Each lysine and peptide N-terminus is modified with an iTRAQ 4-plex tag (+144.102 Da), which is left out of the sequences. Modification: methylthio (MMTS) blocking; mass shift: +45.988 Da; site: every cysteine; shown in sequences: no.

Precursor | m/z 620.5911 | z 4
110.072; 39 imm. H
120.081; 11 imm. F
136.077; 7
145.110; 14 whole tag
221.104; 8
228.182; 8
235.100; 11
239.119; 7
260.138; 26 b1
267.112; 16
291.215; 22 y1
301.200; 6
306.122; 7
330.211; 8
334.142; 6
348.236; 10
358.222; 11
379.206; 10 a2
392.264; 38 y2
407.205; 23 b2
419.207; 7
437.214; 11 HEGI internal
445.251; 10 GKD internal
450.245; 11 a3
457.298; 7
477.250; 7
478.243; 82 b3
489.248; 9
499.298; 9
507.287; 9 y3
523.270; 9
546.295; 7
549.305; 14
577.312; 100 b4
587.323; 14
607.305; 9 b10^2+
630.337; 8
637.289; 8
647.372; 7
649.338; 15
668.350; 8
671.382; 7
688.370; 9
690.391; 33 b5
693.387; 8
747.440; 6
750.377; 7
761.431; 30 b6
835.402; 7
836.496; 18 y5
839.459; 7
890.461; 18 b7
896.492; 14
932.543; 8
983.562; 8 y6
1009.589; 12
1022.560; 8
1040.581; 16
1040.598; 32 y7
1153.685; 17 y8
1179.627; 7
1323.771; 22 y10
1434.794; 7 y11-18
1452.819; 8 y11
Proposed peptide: DFAVIAEHEGIIGFGKDTK [99%]
Mods: only the fixed ones
Monoisotopic mass: 2478.3484 Da
Precursor error: -5.3 ppm
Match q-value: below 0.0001
Species: Acidithiobacillus ferrooxidans
Stretches of unproven order: G15-K16

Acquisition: Species sampled: Acidithiobacillus ferrooxidans ATCC 53993. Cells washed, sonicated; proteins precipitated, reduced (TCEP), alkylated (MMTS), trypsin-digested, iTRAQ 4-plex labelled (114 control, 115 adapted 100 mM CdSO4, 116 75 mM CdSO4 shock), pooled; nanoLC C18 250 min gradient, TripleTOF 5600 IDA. Recorded for this sample: strain: ATCC 53993; material: cells; itraq mix: control (114), adapted to 100 mM CdSO4 (115), 60 min shock in 75 mM CdSO4 (116). Digestion: trypsin. The experiment used TripleTOF 5600 as its mass spectrometer.